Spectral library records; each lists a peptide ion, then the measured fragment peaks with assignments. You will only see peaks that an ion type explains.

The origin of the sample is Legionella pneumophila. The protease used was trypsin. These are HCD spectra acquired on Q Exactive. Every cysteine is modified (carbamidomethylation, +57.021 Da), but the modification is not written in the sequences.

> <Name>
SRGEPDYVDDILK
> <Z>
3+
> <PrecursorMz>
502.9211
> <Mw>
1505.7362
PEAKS
129.103 13 <y1-H2O>
130.087 6 <y1-NH3>
136.076 93 <immonium Y>
147.113 17 <y1>
187.144 9 <y3++>
260.197 20 <y2>
330.130 9 <internal VDD>
344.146 16 <internal DDI>
373.281 9 <y3>
402.210 9 <a4>
403.178 8 <b7++>
430.205 53 <b4>
443.214 8 <internal VDDI>
488.309 13 <y4>
603.336 69 <y5>
642.285 100 <b6>
702.405 41 <y6>
805.349 36 <b7>
865.468 14 <y7>
Match confidence: 99%

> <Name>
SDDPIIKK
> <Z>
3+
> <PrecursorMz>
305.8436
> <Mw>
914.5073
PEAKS
129.103 100 <y1-H2O>
130.087 14 <y1-NH3>
147.113 22 <y1>
175.072 16 <a2>
185.056 32 <b2-H2O>
203.067 35 <b2>
257.198 6 <y2-H2O>
275.208 24 <y2>
299.718 34 <y5++>
318.094 9 <b3>
324.229 7 <internal PII>
326.172 3 <internal DPI>
328.115 4 <internal DDP>
357.232 3 <y6++>
388.292 29 <y3>
415.146 6 <b4>
452.324 5 <internal PIIK>
501.377 19 <y4>
598.430 32 <y5>
Match confidence: 99%

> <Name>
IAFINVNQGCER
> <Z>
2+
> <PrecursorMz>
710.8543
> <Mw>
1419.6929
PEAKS
101.071 9 <immonium Q>
120.081 78 <immonium F>
157.134 21 <a2>
175.119 16 <y1>
185.128 49 <b2>
219.113 8 <internal AF>
228.134 13 <internal IN>
233.165 35 <internal FI-CO>
261.160 13 <internal FI>
332.197 51 <b3>
375.202 11 <internal FIN>
521.214 21 <y4>
542.297 6 <b5-NH3>
649.272 15 <y5>
746.288 8 <y6-NH3>
763.315 73 <y6>
862.383 36 <y7>
959.400 10 <y8-NH3>
976.426 100 <y8>
1089.511 33 <y9>
1236.579 16 <y10>
Match confidence: 99%

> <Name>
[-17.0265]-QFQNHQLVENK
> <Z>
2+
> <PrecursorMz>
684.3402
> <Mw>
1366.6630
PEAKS
101.072 15 <immonium Q>
110.072 21 <immonium H>
120.081 15 <immonium F>
129.103 100 <y1-H2O>
130.087 21 <y1-NH3>
147.113 43 <y1>
201.124 12 <internal VE-CO>
229.119 8 <internal VE>
231.113 7 <a2>
244.130 27 <y2-NH3>
261.156 78 <y2>
372.188 37 <y3-H2O>
387.167 17 <b3>
390.199 32 <y3>
489.268 26 <y4>
602.352 15 <y5>
610.274 21 <a5>
638.269 33 <b5>
675.827 23 <parent-NH3++>
713.383 11 <y6-NH3>
730.412 15 <y6>
738.334 7 <a6>
749.302 16 <b6-NH3>
766.328 78 <b6>
851.416 10 <a7>
862.386 11 <b7-NH3>
867.470 16 <y7>
879.413 69 <b7>
950.486 8 <a8>
961.456 8 <b8-NH3>
978.481 50 <b8>
981.514 8 <y8>
1090.493 8 <b9-NH3>
1107.525 34 <b9>
1221.564 8 <b10>
Match confidence: 99%

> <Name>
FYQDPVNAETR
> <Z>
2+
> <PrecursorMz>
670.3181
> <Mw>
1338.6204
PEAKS
101.071 15 <immonium Q>
120.081 27 <immonium F>
136.076 33 <immonium Y>
175.119 5 <y1>
216.098 3 <internal QD-CO>
244.093 12 <internal QD>
276.166 11 <y2>
283.144 58 <a2>
292.129 6 <internal YQ>
311.139 13 <b2>
311.171 2 <internal PVN>
393.709 6 <y7++>
405.209 3 <y3>
407.156 7 <internal YQD>
439.197 4 <b3>
476.246 5 <y4>
506.246 8 <y9-H2O++>
554.224 4 <b4>
573.263 2 <y5-NH3>
590.289 12 <y5>
689.358 4 <y6>
769.385 3 <y7-NH3>
786.410 100 <y7>
883.427 2 <y8-H2O>
901.437 31 <y8>
1011.488 2 <y9-H2O>
1012.468 9 <y9-NH3>
1029.496 22 <y9>
Match confidence: 99%

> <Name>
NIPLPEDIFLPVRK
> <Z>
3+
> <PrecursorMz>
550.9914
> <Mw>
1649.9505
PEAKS
120.081 20 <immonium F>
129.102 5 <y1-H2O>
183.149 44 <internal IP-CO>
199.108 5 <internal PE-CO>
200.139 100 <a2>
211.144 17 <internal IP>
227.103 10 <internal PE>
228.134 17 <b2>
250.171 3 <y4++>
342.129 18 <internal PED>
455.213 7 <internal LPED>
499.335 32 <y4>
602.283 4 <internal PEDIF>
607.351 40 <y10++>
612.419 10 <y5>
663.894 4 <y11++>
665.350 3 <internal PLPEDI>
712.419 4 <y12++>
715.369 4 <internal PEDIFL>
759.487 20 <y6>
872.571 7 <y7>
987.599 12 <y8>
1116.642 5 <y9>
1213.694 28 <y10>
Match confidence: 99%